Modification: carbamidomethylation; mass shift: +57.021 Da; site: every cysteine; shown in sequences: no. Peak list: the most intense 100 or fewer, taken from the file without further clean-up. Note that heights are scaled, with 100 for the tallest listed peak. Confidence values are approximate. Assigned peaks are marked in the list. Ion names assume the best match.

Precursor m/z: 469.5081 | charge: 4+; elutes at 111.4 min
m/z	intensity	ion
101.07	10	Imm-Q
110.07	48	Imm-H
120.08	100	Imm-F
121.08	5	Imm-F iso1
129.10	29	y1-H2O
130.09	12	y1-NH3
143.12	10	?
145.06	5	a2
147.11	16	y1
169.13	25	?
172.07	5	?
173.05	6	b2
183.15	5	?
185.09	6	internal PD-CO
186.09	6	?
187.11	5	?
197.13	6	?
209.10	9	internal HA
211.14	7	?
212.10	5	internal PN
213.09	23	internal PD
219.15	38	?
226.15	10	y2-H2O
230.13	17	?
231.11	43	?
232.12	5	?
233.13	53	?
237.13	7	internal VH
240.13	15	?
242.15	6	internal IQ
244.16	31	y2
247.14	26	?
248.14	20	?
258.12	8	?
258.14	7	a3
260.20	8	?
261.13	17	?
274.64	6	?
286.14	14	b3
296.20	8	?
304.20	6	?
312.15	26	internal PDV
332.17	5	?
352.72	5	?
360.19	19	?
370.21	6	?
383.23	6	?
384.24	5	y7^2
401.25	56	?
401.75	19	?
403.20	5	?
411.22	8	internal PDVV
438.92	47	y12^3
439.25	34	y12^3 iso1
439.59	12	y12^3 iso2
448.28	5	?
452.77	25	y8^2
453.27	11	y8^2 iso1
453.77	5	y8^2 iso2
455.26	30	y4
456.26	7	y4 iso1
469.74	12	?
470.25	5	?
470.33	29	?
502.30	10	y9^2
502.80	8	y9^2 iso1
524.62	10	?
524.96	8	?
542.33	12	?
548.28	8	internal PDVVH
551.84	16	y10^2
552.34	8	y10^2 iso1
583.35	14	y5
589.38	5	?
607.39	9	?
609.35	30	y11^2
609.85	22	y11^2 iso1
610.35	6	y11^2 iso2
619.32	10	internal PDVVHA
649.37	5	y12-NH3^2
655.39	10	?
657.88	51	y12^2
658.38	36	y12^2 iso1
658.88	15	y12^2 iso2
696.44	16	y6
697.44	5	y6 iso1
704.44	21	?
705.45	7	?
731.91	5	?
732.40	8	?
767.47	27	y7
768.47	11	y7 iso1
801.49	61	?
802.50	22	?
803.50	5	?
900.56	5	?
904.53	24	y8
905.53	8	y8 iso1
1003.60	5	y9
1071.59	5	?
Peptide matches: {"DGIQFPDVVHALKPNPK": "near certain, 99%"}
Modified residues: none; Error: -0.9 ppm; Bonds covered: 13 of 16; Neutral mass: 1874.003 Da

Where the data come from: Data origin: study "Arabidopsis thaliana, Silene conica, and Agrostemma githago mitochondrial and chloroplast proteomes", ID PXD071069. Enzyme used for proteolysis: trypsin. Setup: Q Exactive HF, HCD.